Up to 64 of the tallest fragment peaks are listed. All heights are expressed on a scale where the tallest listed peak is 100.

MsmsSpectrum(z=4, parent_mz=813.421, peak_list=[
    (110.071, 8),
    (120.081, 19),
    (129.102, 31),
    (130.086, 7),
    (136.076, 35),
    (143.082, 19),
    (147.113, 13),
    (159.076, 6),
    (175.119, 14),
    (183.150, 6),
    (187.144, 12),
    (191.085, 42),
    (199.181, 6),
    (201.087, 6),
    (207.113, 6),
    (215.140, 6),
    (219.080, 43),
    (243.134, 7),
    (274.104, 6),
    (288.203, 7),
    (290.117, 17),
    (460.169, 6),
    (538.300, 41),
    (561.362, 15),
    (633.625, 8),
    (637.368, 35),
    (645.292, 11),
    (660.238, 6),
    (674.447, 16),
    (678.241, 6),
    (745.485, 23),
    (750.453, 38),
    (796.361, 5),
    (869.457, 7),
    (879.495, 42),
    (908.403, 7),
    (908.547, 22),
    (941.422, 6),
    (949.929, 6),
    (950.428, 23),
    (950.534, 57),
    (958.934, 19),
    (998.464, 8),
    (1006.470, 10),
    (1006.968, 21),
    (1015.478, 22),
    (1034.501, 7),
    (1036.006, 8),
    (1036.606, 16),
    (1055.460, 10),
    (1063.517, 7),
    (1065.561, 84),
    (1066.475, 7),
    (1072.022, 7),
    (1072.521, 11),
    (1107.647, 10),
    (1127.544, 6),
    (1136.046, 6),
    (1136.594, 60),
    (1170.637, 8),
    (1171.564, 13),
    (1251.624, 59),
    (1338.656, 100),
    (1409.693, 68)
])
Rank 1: no reliable match
Observed mass: 3249.655 Da

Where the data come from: The material is from Borreliella burgdorferi. The sample: run type: fraction series; strain: B31-5A4; extract: total proteome, high pH reversed-phase fractionation; fraction: fraction 12.